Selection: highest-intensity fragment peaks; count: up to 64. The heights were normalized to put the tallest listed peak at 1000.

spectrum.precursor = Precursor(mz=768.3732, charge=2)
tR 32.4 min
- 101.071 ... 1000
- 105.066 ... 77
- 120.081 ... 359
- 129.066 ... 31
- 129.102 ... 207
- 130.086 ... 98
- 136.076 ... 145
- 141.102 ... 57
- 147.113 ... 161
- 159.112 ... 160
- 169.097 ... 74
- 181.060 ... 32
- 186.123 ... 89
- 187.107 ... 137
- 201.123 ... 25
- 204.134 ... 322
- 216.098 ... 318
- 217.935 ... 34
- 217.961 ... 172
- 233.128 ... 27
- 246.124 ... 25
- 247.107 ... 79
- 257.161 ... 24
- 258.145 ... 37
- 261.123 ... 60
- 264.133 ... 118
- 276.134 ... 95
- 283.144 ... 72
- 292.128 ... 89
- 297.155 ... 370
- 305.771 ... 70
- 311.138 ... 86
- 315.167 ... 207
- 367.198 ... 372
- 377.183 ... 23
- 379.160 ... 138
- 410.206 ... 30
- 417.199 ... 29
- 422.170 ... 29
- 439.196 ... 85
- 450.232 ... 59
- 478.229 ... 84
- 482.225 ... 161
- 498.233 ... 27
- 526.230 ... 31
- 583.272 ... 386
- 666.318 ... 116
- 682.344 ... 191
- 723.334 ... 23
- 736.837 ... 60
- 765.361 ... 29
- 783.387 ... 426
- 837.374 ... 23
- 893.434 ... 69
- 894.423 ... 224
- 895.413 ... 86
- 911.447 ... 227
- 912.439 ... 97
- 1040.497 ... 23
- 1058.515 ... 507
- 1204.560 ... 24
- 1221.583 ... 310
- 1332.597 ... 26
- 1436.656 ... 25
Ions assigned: 101.071 (imm(Q)) | 120.081 (imm(F)) | 129.102 (y1-18) | 130.086 (y1-17) | 136.076 (imm(Y)) | 147.113 (y1) | 159.112 (a2) | 169.097 (b2-18) | 186.123 (y2-18) | 187.107 (b2) | 201.123 (internal TV) | 204.134 (y2) | 216.098 (internal SQ) | 264.133 (internal QY-28) | 276.134 (internal FQ) | 283.144 (internal YF-28) | 292.128 (internal QY) | 297.155 (b3-18) | 311.138 (internal YF) | 315.167 (b3) | 367.198 (y3) | 377.183 (internal FQT) | 379.160 (internal SQY) | 417.199 (internal TVTD) | 439.196 (internal QYF) | 450.232 (a4) | 478.229 (b4) | 482.225 (y4) | 526.230 (internal SQYF) | 583.272 (y5) | 666.318 (y11-18(2+)) | 682.344 (y6) | 783.387 (y7) | 837.374 (b7-17) | 893.434 (y8-18) | 894.423 (y8-17) | 911.447 (y8) | 1040.497 (y9-18) | 1058.515 (y9) | 1204.560 (y10-17) | 1221.583 (y10) | 1436.656 (y12)
Sequence: VSQYFQTVTDYGK (almost certain, 99%)
PTMs: none
Molecular formula: C70H102N16O23
Theoretical neutral mass: 1534.7304 Da
Mass error: +1.0 ppm
Intensity explained: 87%
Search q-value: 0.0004
Protein match: Apolipoprotein A-II (APOA2, P02652)
Measured neutral mass: 1534.732 Da
Order not fixed by the main ion series: none

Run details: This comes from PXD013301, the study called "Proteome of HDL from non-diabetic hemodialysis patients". Origin (species): Homo sapiens. Digestion of the proteins employed trypsin. Mass spectrometer used: Q Exactive.